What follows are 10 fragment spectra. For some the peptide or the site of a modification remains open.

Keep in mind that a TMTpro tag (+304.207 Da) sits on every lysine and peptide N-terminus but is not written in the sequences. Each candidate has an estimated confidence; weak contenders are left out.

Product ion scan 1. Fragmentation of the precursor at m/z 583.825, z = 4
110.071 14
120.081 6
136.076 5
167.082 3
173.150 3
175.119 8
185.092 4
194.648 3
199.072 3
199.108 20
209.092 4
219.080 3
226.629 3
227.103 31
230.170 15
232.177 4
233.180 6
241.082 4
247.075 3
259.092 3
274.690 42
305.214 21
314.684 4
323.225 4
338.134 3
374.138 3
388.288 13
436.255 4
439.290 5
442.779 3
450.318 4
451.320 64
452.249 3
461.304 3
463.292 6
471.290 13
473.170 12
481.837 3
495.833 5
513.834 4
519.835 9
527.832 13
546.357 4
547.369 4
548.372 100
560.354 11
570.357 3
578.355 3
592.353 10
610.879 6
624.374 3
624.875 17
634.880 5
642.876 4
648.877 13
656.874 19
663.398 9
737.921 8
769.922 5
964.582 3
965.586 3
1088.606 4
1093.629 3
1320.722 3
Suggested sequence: M[Oxidation]KGLEEPEMDPK
ID confidence: confident
Competing matches: -
Cleavages seen: 10 of 11; Residues whose order the peaks leave open: P7-E8
Labelled peaks: [(451.320, "y1"), (548.372, "y2"), (274.690, "y2(2+)"), (663.398, "y3"), (452.249, "b1"), (442.779, "b2(2+)"), (471.290, "b3(2+)"), (527.832, "b4(2+)"), (592.353, "b5(2+)"), (656.874, "b6(2+)"), (769.922, "b8(2+)"), (199.108, "int(EP-CO)"), (209.092, "int(EP-H2O)"), (219.080, "int(MD-CO)"), (227.103, "int(EP)"), (241.082, "int(EE-H2O)"), (247.075, "int(MD)"), (259.092, "int(EE)"), (473.170, "int(PEMD)"), (305.214, "tag ion")]

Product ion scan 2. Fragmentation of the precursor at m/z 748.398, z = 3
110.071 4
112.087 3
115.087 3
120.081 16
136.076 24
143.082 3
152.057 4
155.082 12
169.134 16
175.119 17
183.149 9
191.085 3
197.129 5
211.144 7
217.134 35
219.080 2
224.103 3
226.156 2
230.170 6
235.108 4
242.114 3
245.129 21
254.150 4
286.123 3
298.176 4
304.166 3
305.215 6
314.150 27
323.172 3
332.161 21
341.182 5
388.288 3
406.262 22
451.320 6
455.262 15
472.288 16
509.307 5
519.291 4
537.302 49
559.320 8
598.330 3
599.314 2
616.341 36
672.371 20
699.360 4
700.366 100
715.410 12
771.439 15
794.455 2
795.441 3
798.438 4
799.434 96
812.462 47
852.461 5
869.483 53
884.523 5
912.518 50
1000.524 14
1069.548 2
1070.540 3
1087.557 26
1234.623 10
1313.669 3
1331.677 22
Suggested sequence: TMYVLPFSMGPVGSPLSR
ID confidence: confident
Competing matches: -
Cleavages seen: 15 of 17; Residues whose order the peaks leave open: P15-S17
Labelled peaks: [(175.119, "y1"), (472.288, "y4"), (559.320, "y5"), (616.341, "y6"), (715.410, "y7"), (812.462, "y8"), (869.483, "y9"), (1000.524, "y10"), (1087.557, "y11"), (1234.623, "y12"), (1331.677, "y13"), (406.262, "b1"), (537.302, "b2"), (700.366, "b3"), (799.434, "b4"), (912.518, "b5"), (455.262, "y4-NH3"), (598.330, "y6-H2O"), (599.314, "y6-NH3"), (794.455, "y8-H2O"), (795.441, "y8-NH3"), (852.461, "y9-NH3"), (1069.548, "y11-H2O"), (1313.669, "y13-H2O"), (519.291, "b2-H2O"), (509.307, "a2"), (672.371, "a3"), (771.439, "a4"), (884.523, "a5"), (155.082, "int(GP)"), (169.134, "int(PV-CO)"), (183.149, "int(LP-CO)"), (191.085, "int(SM-CO)"), (197.129, "int(PV)"), (211.144, "int(LP)"), (217.134, "int(PF-CO)"), (219.080, "int(SM)"), (224.103, "int(GSP-H2O)"), (235.108, "int(FS)"), (242.114, "int(GSP)"), (245.129, "int(PF)"), (254.150, "int(GPV)"), (286.123, "int(MGP)"), (298.176, "int(SPL)"), (314.150, "int(PFS-H2O)"), (332.161, "int(PFS)"), (341.182, "int(PVGS)"), (112.087, "imm. R-NH3"), (120.081, "imm. F"), (136.076, "imm. Y"), (305.215, "tag ion")]

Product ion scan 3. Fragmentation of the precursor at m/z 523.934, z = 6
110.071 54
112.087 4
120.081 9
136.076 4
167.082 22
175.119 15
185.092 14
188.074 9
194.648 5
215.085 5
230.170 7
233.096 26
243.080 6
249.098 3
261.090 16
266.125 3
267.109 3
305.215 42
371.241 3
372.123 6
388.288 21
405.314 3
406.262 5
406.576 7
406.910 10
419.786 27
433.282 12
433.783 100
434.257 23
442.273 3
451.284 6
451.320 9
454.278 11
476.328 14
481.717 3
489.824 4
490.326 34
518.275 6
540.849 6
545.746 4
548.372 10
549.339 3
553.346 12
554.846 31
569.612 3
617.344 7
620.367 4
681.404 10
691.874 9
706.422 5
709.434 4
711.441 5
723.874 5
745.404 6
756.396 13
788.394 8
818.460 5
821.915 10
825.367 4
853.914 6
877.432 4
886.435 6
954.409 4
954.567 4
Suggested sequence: EKLEMEM[Oxidation]EAARHEHQVM[Oxidation]LMR
ID confidence: doubtful
Competing matches: EKLEMEMEAARHEHQVM[Oxidation]LM[Oxidation]R [doubtful]; EKLEMEM[Oxidation]EAARHEHQVMLM[Oxidation]R [doubtful]; EKLEM[Oxidation]EMEAARHEHQVM[Oxidation]LMR [doubtful]
Labelled peaks under the best match: [(175.119, "y1"), (434.257, "b1"), (433.783, "b2(2+)"), (490.326, "b3(2+)"), (554.846, "b4(2+)"), (620.367, "b5(2+)"), (406.262, "a1"), (110.071, "imm. H"), (112.087, "imm. R-NH3"), (305.215, "tag ion")]

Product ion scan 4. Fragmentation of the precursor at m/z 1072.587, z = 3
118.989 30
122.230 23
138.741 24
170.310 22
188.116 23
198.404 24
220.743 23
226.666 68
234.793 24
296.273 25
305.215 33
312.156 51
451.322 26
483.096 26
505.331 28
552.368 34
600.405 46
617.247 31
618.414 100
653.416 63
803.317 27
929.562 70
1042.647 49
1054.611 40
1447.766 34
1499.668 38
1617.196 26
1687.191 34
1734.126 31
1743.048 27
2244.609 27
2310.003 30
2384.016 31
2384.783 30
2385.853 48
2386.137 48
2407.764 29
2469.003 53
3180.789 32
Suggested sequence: ISIPVDISDSDMMLNIINSSITTK
ID confidence: fairly confident
Competing matches: -
Cleavages seen: 8 of 23; Residues whose order the peaks leave open: I1-S2, P4-D6, S8-I17, N18-I21
Labelled peaks: [(451.322, "y1"), (552.368, "y2"), (653.416, "y3"), (1054.611, "y7"), (505.331, "b2"), (618.414, "b3"), (929.562, "b6"), (1042.647, "b7"), (600.405, "b3-H2O"), (312.156, "int(PVD)"), (305.215, "tag ion")]

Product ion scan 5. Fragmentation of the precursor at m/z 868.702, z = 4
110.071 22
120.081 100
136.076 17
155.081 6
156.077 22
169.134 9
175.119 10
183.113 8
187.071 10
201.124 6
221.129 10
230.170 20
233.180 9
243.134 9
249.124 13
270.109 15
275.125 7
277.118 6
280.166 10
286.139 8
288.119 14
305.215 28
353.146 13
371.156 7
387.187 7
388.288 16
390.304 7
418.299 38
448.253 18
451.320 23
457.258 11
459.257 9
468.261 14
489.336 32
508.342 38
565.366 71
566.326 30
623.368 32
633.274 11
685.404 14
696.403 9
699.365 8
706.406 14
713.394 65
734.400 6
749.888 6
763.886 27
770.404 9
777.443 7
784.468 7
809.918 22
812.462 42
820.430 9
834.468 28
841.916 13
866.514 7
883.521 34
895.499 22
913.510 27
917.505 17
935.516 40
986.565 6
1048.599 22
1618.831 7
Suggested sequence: IFPGDTILETGEVIPPM[Oxidation]KEFPDQHH
ID confidence: fairly confident
Competing matches: -
Cleavages seen: 8 of 24; Residues whose order the peaks leave open: P3-D5, L8-I14, P15-F20, P21-H24
Labelled peaks: [(156.077, "y1"), (633.274, "y5"), (841.916, "y11(2+)"), (418.299, "b1"), (565.366, "b2"), (834.468, "b5"), (935.516, "b6"), (1048.599, "b7"), (275.125, "y2-H2O"), (1618.831, "y11-CH4SO"), (809.918, "y11-CH4SO(2+)"), (917.505, "b6-H2O"), (390.304, "a1"), (270.109, "int(PGD)"), (286.139, "int(GEV)"), (288.119, "int(ETG)"), (371.156, "int(PGDT)"), (387.187, "int(GDTI)"), (110.071, "imm. H"), (120.081, "imm. F"), (305.215, "tag ion")]

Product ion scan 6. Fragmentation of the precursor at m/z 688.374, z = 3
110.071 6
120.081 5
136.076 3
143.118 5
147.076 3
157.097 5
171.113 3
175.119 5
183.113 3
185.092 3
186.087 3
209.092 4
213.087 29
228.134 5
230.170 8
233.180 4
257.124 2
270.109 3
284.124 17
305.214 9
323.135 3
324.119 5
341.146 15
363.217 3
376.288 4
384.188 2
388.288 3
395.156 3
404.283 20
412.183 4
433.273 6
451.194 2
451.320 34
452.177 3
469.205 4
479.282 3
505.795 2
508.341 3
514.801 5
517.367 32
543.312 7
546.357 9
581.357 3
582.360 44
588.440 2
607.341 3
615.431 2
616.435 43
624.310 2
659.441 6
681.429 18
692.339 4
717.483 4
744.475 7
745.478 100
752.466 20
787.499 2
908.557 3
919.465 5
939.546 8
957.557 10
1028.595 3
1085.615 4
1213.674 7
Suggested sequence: QLLQEEVGAVGVETMR
ID confidence: fairly confident
Competing matches: -
Cleavages seen: 7 of 15; Residues whose order the peaks leave open: E5-V7, G8-V10, G11-M15
Labelled peaks: [(175.119, "y1"), (692.339, "y6"), (919.465, "y9"), (433.273, "b1"), (546.357, "b2"), (659.441, "b3"), (787.499, "b4"), (305.214, "tag ion")]

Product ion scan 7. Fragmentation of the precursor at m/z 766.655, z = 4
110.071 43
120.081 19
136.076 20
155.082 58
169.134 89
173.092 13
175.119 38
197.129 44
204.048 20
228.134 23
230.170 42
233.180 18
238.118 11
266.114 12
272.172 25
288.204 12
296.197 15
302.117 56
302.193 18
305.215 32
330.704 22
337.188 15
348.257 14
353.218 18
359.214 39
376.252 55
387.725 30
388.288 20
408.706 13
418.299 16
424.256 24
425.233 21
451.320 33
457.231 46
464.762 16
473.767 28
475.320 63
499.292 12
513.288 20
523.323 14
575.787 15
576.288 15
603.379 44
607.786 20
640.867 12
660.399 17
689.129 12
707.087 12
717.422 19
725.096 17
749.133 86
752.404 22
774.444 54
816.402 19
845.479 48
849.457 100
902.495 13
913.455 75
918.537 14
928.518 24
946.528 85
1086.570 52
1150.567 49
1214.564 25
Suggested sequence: AVQGGGATPVVGAVQGPVPGM[Oxidation]PPM[Oxidation]TQAPR
ID confidence: fairly confident
Competing matches: -
Cleavages seen: 13 of 28; Residues whose order the peaks leave open: P9-V18, P19-M21, P23-A27
Labelled peaks: [(175.119, "y1"), (272.172, "y2"), (816.402, "y7"), (408.706, "y7(2+)"), (913.455, "y8"), (457.231, "y8(2+)"), (1214.564, "y11"), (607.786, "y11(2+)"), (376.252, "b1"), (475.320, "b2"), (603.379, "b3"), (660.399, "b4"), (717.422, "b5"), (774.444, "b6"), (845.479, "b7"), (946.528, "b8"), (752.404, "y7-CH4SO"), (849.457, "y8-CH4SO"), (425.233, "y8-CH4SO(2+)"), (1150.567, "y11-CH4SO"), (575.787, "y11-CH4SO(2+)"), (928.518, "b8-H2O"), (348.257, "a1"), (918.537, "a8"), (228.134, "int(VGA)"), (296.197, "int(PVV)"), (302.117, "int(PGM[Oxidation])"), (353.218, "int(PVVG)"), (424.256, "int(PVVGA)"), (523.323, "int(PVVGAV)"), (305.215, "tag ion"), (576.288, "y11-CH4SO(2+) isotope")]

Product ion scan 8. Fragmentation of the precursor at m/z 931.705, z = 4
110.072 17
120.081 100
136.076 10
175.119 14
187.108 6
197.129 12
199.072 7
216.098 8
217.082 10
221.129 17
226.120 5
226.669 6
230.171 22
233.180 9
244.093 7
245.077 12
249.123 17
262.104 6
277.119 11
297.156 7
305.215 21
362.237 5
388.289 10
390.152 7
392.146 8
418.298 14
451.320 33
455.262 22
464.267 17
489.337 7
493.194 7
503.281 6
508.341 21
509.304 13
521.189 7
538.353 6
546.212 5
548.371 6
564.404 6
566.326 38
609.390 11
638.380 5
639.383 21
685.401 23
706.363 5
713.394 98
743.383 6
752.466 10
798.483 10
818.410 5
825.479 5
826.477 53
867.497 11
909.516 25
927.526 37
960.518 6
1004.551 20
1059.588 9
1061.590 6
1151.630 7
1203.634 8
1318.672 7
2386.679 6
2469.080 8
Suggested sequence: GFGFITFEDEQSVDQAVNM[Oxidation]HFHDIMGK
ID confidence: confident
Competing matches: -
Cleavages seen: 15 of 26; Residues whose order the peaks leave open: F7-E8, E10-H20
Labelled peaks: [(451.320, "y1"), (508.341, "y2"), (639.383, "y3"), (752.466, "y4"), (867.497, "y5"), (1004.551, "y6"), (1151.630, "y7"), (362.237, "b1"), (509.304, "b2"), (566.326, "b3"), (713.394, "b4"), (826.477, "b5"), (927.526, "b6"), (1203.634, "b8"), (1318.672, "b9"), (909.516, "b6-H2O"), (685.401, "a4"), (798.483, "a5"), (187.108, "int(SV)"), (216.098, "int(QS)"), (217.082, "int(ED-CO)"), (221.129, "int(TF-CO)"), (244.093, "int(DQ)"), (245.077, "int(ED)"), (249.123, "int(TF)"), (277.119, "int(FE)"), (392.146, "int(FED)"), (493.194, "int(TFED)"), (521.189, "int(FEDE)"), (546.212, "int(NM[Oxidation]HF)"), (110.072, "imm. H"), (120.081, "imm. F"), (305.215, "tag ion")]

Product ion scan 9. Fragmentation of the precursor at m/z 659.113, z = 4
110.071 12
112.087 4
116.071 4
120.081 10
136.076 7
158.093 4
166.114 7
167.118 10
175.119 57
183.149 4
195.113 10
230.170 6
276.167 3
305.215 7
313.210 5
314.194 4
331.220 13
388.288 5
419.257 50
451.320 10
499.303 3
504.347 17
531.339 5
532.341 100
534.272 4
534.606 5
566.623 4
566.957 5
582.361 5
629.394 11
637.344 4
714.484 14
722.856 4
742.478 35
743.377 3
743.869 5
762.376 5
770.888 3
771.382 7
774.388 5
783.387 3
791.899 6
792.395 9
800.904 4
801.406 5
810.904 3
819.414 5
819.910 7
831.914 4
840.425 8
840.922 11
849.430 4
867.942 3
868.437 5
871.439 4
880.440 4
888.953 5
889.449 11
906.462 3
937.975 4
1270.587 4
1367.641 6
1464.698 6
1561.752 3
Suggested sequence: NLPLPPPPPPRGGDLMAYDRR
ID confidence: fairly confident
Competing matches: -
Cleavages seen: 8 of 20; Residues whose order the peaks leave open: P8-D19
Labelled peaks: [(175.119, "y1"), (331.220, "y2"), (166.114, "y2(2+)"), (800.904, "y14(2+)"), (534.272, "y14(3+)"), (849.430, "y15(2+)"), (566.623, "y15(3+)"), (419.257, "b1"), (532.341, "b2"), (629.394, "b3"), (742.478, "b4"), (158.093, "y1-NH3"), (313.210, "y2-H2O"), (314.194, "y2-NH3"), (906.462, "y7-H2O"), (743.377, "y13-H2O(2+)"), (743.869, "y13-NH3(2+)"), (791.899, "y14-H2O(2+)"), (792.395, "y14-NH3(2+)"), (840.425, "y15-H2O(2+)"), (840.922, "y15-NH3(2+)"), (888.953, "y16-H2O(2+)"), (889.449, "y16-NH3(2+)"), (937.975, "y17-NH3(2+)"), (504.347, "a2"), (714.484, "a4"), (167.118, "int(PP-CO)"), (195.113, "int(PP)"), (112.087, "imm. R-NH3"), (136.076, "imm. Y"), (305.215, "tag ion"), (534.606, "y14(3+) isotope"), (566.957, "y15(3+) isotope"), (801.406, "y14(2+) isotope")]

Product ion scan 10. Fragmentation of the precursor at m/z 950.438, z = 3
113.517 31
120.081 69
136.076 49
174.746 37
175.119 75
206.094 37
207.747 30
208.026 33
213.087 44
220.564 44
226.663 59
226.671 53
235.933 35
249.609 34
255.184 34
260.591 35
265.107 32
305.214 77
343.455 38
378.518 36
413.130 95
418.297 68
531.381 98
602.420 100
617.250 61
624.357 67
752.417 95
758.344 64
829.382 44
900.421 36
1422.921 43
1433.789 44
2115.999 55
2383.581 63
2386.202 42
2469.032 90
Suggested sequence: LLAPDM[Oxidation]FTESDDM[Oxidation]FAAYFDSAR
ID confidence: fairly confident
Competing matches: -
Cleavages seen: 7 of 21; Residues whose order the peaks leave open: P4-F14, Y17-A21
Labelled peaks: [(175.119, "y1"), (758.344, "y6"), (829.382, "y7"), (900.421, "y8"), (418.297, "b1"), (531.381, "b2"), (602.420, "b3"), (120.081, "imm. F"), (136.076, "imm. Y"), (305.214, "tag ion")]

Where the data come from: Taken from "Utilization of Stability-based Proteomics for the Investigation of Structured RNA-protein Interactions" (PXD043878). Sample organism: Homo sapiens. Recorded for this sample: strain: LNCaP; material: nuclear lysate. Digestion protease: trypsin. Fragmentation by HCD; spectra measured on Orbitrap Exploris 480.